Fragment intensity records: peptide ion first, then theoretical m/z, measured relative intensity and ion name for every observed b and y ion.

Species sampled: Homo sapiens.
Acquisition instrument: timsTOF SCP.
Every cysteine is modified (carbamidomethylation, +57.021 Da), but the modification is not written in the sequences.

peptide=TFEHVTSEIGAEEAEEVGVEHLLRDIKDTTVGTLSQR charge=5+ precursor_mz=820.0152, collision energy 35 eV
m/z = 258.116 relInt = 63 id = b4²⁺
m/z = 515.225 relInt = 58 id = b4
m/z = 551.264 relInt = 39 id = b10²⁺
m/z = 586.783 relInt = 72 id = b11²⁺
m/z = 604.341 relInt = 75 id = y5
m/z = 614.293 relInt = 72 id = b5
m/z = 661.363 relInt = 74 id = y6
m/z = 715.341 relInt = 34 id = b6
m/z = 802.373 relInt = 77 id = b7
m/z = 815.865 relInt = 100 id = b15²⁺
m/z = 931.416 relInt = 65 id = b8
m/z = 962.527 relInt = 48 id = y9
m/z = 1044.500 relInt = 32 id = b9
m/z = 1101.521 relInt = 69 id = b10
m/z = 1172.558 relInt = 34 id = b11

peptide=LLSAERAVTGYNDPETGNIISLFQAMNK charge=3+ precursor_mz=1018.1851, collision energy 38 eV
m/z = 392.196 relInt = 59 id = y3
m/z = 463.233 relInt = 37 id = y4
m/z = 581.317 relInt = 86 id = b11²⁺
m/z = 582.826 relInt = 66 id = y10²⁺
m/z = 591.292 relInt = 66 id = y5
m/z = 638.338 relInt = 52 id = b12²⁺
m/z = 639.847 relInt = 86 id = y11²⁺
m/z = 670.388 relInt = 54 id = b6
m/z = 695.852 relInt = 53 id = b13²⁺
m/z = 718.882 relInt = 31 id = y13²⁺
m/z = 738.360 relInt = 56 id = y6
m/z = 741.425 relInt = 35 id = b7
m/z = 808.899 relInt = 53 id = b15²⁺
m/z = 831.930 relInt = 78 id = y15²⁺
m/z = 840.494 relInt = 21 id = b8
m/z = 851.444 relInt = 23 id = y7
m/z = 859.423 relInt = 48 id = b16²⁺
m/z = 887.934 relInt = 100 id = b17²⁺
m/z = 889.443 relInt = 8 id = y16²⁺
m/z = 938.476 relInt = 49 id = y8
m/z = 941.541 relInt = 39 id = b9
m/z = 944.955 relInt = 59 id = b18²⁺
m/z = 946.465 relInt = 73 id = y17²⁺
m/z = 998.563 relInt = 13 id = b10
m/z = 1001.497 relInt = 79 id = b19²⁺
m/z = 1051.560 relInt = 37 id = y9
m/z = 1058.039 relInt = 31 id = b20²⁺
m/z = 1101.556 relInt = 42 id = b21²⁺
m/z = 1107.031 relInt = 44 id = y20²⁺
m/z = 1156.565 relInt = 48 id = y21²⁺
m/z = 1158.098 relInt = 56 id = b22²⁺
m/z = 1164.645 relInt = 41 id = y10
m/z = 1231.632 relInt = 36 id = b23²⁺
m/z = 1390.696 relInt = 19 id = b13

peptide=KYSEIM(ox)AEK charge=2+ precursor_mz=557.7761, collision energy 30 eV
m/z = 292.166 relInt = 56 id = b2
m/z = 494.228 relInt = 65 id = y4
m/z = 508.240 relInt = 65 id = b4
m/z = 607.312 relInt = 69 id = y5
m/z = 621.324 relInt = 100 id = b5
m/z = 736.355 relInt = 59 id = y6
m/z = 768.360 relInt = 63 id = b6
m/z = 823.387 relInt = 89 id = y7
m/z = 839.397 relInt = 44 id = b7
m/z = 968.439 relInt = 32 id = b8
m/z = 986.450 relInt = 43 id = y8

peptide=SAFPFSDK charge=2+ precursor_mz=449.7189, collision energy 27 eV
m/z = 262.140 relInt = 8 id = y2
m/z = 306.145 relInt = 14 id = b3
m/z = 349.172 relInt = 24 id = y3
m/z = 496.240 relInt = 10 id = y4
m/z = 550.266 relInt = 7 id = b5
m/z = 593.293 relInt = 100 id = y5
m/z = 740.361 relInt = 8 id = y6
m/z = 811.398 relInt = 6 id = y7

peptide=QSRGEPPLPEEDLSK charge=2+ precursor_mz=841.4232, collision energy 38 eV
m/z = 347.229 relInt = 60 id = y3
m/z = 429.220 relInt = 100 id = b4
m/z = 558.263 relInt = 92 id = b5
m/z = 655.316 relInt = 63 id = b6
m/z = 817.394 relInt = 88 id = y7
m/z = 865.453 relInt = 62 id = b8
m/z = 962.505 relInt = 63 id = b9

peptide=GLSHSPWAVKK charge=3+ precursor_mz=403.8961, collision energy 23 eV
m/z = 258.145 relInt = 55 id = b3
m/z = 275.208 relInt = 45 id = y2
m/z = 364.726 relInt = 49 id = y6²⁺
m/z = 374.276 relInt = 67 id = y3
m/z = 395.204 relInt = 55 id = b4
m/z = 445.313 relInt = 68 id = y4
m/z = 476.772 relInt = 100 id = y8²⁺
m/z = 482.236 relInt = 60 id = b5
m/z = 520.288 relInt = 69 id = y9²⁺
m/z = 576.830 relInt = 58 id = y10²⁺
m/z = 631.393 relInt = 7 id = y5
m/z = 728.445 relInt = 47 id = y6

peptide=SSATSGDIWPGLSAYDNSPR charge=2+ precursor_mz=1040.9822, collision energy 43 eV
m/z = 272.172 relInt = 56 id = y2
m/z = 347.156 relInt = 81 id = b4
m/z = 359.204 relInt = 62 id = y3
m/z = 434.188 relInt = 100 id = b5
m/z = 473.247 relInt = 65 id = y4
m/z = 491.210 relInt = 37 id = b6
m/z = 588.274 relInt = 63 id = y5
m/z = 606.237 relInt = 56 id = b7
m/z = 719.321 relInt = 63 id = b8
m/z = 751.337 relInt = 27 id = y6
m/z = 822.374 relInt = 39 id = y7
m/z = 905.400 relInt = 47 id = b9
m/z = 909.406 relInt = 35 id = y8
m/z = 1079.512 relInt = 19 id = y10
m/z = 1176.564 relInt = 47 id = y11

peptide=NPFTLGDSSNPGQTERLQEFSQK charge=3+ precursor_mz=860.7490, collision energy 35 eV
m/z = 359.171 relInt = 100 id = b3
m/z = 460.219 relInt = 23 id = b4
m/z = 573.303 relInt = 64 id = b5
m/z = 630.325 relInt = 14 id = b6
m/z = 774.394 relInt = 39 id = y13²⁺
m/z = 831.416 relInt = 47 id = y14²⁺
m/z = 832.384 relInt = 40 id = b8
m/z = 874.932 relInt = 31 id = y15²⁺
m/z = 918.448 relInt = 36 id = y16²⁺
m/z = 1004.472 relInt = 42 id = y18²⁺
m/z = 1110.022 relInt = 40 id = b20²⁺

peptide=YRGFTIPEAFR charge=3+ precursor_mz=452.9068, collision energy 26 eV
m/z = 310.164 relInt = 41 id = y5²⁺
m/z = 320.172 relInt = 21 id = b2
m/z = 322.187 relInt = 27 id = y2
m/z = 377.193 relInt = 32 id = b3
m/z = 393.224 relInt = 48 id = y3
m/z = 522.267 relInt = 75 id = y4
m/z = 524.262 relInt = 28 id = b4
m/z = 597.325 relInt = 26 id = y10²⁺
m/z = 619.320 relInt = 100 id = y5
m/z = 625.309 relInt = 41 id = b5
m/z = 738.393 relInt = 26 id = b6

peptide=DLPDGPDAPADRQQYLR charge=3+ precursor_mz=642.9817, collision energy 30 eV
m/z = 432.246 relInt = 35 id = y6²⁺
m/z = 573.804 relInt = 35 id = y9²⁺
m/z = 609.323 relInt = 38 id = y10²⁺
m/z = 666.836 relInt = 33 id = y11²⁺
m/z = 715.363 relInt = 34 id = y12²⁺
m/z = 743.873 relInt = 75 id = y13²⁺
m/z = 801.387 relInt = 100 id = y14²⁺
m/z = 849.913 relInt = 39 id = y15²⁺
m/z = 863.485 relInt = 17 id = y6

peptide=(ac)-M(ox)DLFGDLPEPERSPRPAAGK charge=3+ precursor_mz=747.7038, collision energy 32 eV
m/z = 305.080 relInt = 70 id = b2
m/z = 348.711 relInt = 90 id = y7²⁺
m/z = 418.164 relInt = 100 id = b3
m/z = 565.233 relInt = 58 id = b4
m/z = 696.373 relInt = 58 id = y13²⁺
m/z = 752.915 relInt = 51 id = y14²⁺
m/z = 810.429 relInt = 65 id = y15²⁺
m/z = 838.939 relInt = 46 id = y16²⁺
m/z = 912.474 relInt = 74 id = y17²⁺
m/z = 1026.529 relInt = 47 id = y19²⁺